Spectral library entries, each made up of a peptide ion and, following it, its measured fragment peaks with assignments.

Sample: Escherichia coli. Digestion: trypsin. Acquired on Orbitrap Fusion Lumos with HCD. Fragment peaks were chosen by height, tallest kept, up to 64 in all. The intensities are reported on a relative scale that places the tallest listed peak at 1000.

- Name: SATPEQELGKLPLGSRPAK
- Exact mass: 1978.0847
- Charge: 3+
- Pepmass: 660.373
Peak	mz	I(rel)	Ion
1	159.077	118	b2+
2	178.286	74
3	183.150	34
4	186.125	19	int GK
5	200.176	108
6	214.119	42
7	215.103	47
8	221.129	21
9	227.103	29	int PE
10	232.130	23	a3+
11	260.125	159	b3+
12	401.216	33
13	413.252	238	y8++
14	416.223	97
15	469.795	47	y9++
16	484.206	23	int PEQE
17	562.854	19
18	568.803	32	b11-H2O++
19	573.999	484	y16+++
20	578.311	21
21	583.322	26
22	597.291	20	int PEQEL
23	601.678	113
24	602.012	177
25	607.682	262	y17+++
26	608.016	373	y17+++ 13C
27	615.360	94	y6+
28	618.896	27	y12++
29	631.361	22	y18+++
30	647.336	19
31	649.029	16
32	654.368	317	precursor-H2O+++
33	654.702	459	precursor-NH3+++
34	683.417	27	y13++
35	697.402	18
36	705.381	29
37	727.869	19
38	728.444	39	y7+
39	738.935	29	y14-NH3++
40	747.447	102	y14++
41	760.420	18
42	782.407	40
43	796.446	22
44	796.948	24
45	811.968	56	y15++
46	825.497	353	y8+
47	851.987	25	y16-NH3++
48	860.494	830	y16++
49	860.996	1000	y16++ 13C
50	866.486	47
51	877.482	24
52	881.427	23
53	882.471	314
54	895.492	64
55	897.418	78
56	911.018	145	y17++
57	911.520	191	y17++ 13C
58	938.581	41	y9+
59	996.539	22
60	1021.502	27
61	1041.525	23	b10+
62	1122.514	19
63	1123.698	25	y11+
64	1154.609	53	b11+
//
Probability correct: 0.99

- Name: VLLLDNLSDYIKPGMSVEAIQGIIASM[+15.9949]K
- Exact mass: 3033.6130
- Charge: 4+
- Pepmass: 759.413
Peak	mz	I(rel)	Ion
1	178.288	343
2	185.165	224	a2+
3	213.160	285	b2+
4	242.151	49	int IQ
5	294.149	46	y2+
6	326.245	165	b3+
7	381.182	357	y3+
8	423.233	91	y8-H2O++
9	432.238	175	y8++
10	439.329	77	b4+
11	452.219	349	y4+
12	488.781	89	y9++
13	565.303	337	y5+
14	601.267	86	int PGMSVE
15	663.354	139
16	671.411	99	y7-CH4SO+
17	672.304	91
18	678.388	143	y6+
19	687.033	251
20	724.729	234
21	729.363	88
22	735.410	1000	y7+
23	754.910	49	precursor-H2O++++
24	755.160	116	precursor-NH3++++
25	755.413	69	precursor-NH3++++ 13C
26	764.458	46	b7-NH3+
27	767.749	59
28	781.485	70	b7+
29	782.444	41
30	786.422	157
31	799.469	52	y8-CH4SO+
32	800.400	132
33	824.117	144
34	846.441	168	y8-NH3+
35	861.812	133
36	863.468	595	y8+
37	866.108	53	y24+++
38	867.930	54
39	871.465	41	b16-H2O++
40	880.471	66	b16++
41	885.489	73
42	885.825	210
43	903.802	61	y25+++
44	921.001	57	b17-H2O++
45	923.969	59
46	930.005	60	b17++
47	941.497	125	y26+++
48	976.552	117	y9+
49	983.544	73	b9+
50	994.527	197	b18++
51	1016.509	42
52	1030.046	390	b19++
53	1047.589	67	y10+
54	1076.549	41
55	1086.588	80	b20++
56	1127.579	53	y21++
57	1146.608	97	b10+
58	1151.119	41
59	1176.632	54	y11+
60	1179.128	110	b22++
61	1235.671	43	b23++
62	1259.691	213	b11+
63	1278.604	51
64	1387.786	85	b12+
//
Probability correct: 0.99

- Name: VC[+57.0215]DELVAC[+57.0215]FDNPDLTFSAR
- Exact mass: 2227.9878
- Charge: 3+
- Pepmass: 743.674
Peak	mz	I(rel)	Ion
1	175.120	123	y1+
2	178.289	386
3	215.140	77	int LT
4	232.076	90	int AC[+57.0215]
5	243.135	84	int EL
6	260.107	115	b2+
7	272.125	83
8	288.204	344
9	333.189	130	y3+
10	358.162	76	int DEL
11	375.135	71	b3+
12	377.147	69	int FDN
13	385.209	66
14	405.109	96	int C[+57.0215]DE
15	423.135	81	int C[+57.0215]FD
16	453.740	463	y8++
17	456.247	70
18	480.259	250	y4+
19	494.172	91	int AC[+57.0215]FD
20	504.177	82	b4+
21	510.761	91	y9++
22	518.194	97	int C[+57.0215]DEL
23	537.179	66	int C[+57.0215]FDN
24	548.262	62
25	571.274	68
26	581.306	273	y5+
27	589.267	78	a5+
28	605.285	385
29	606.269	136
30	608.216	86
31	617.262	351	b5+
32	641.809	115	y11++
33	688.299	105
34	694.391	217	y6+
35	713.314	68	y12-NH3++
36	716.331	404	b6+
37	718.369	134
38	720.850	81
39	721.825	180	y12++
40	725.349	126
41	726.418	73
42	732.328	96
43	737.029	191
44	737.403	70
45	737.737	143
46	737.999	333	precursor-NH3+++
47	756.369	153
48	757.344	279	y13++
49	787.368	184	b7+
50	789.407	117
51	806.878	61	y14++
52	809.418	171	y7+
53	812.910	75
54	830.410	64
55	881.926	68
56	906.471	1000	y8+
57	922.949	64
58	947.399	145	b8+
59	993.494	77
60	1020.515	195	y9+
61	1135.541	214	y10+
62	1282.610	142	y11+
63	1323.539	95	b11+
64	1327.605	171
//
Probability correct: 0.99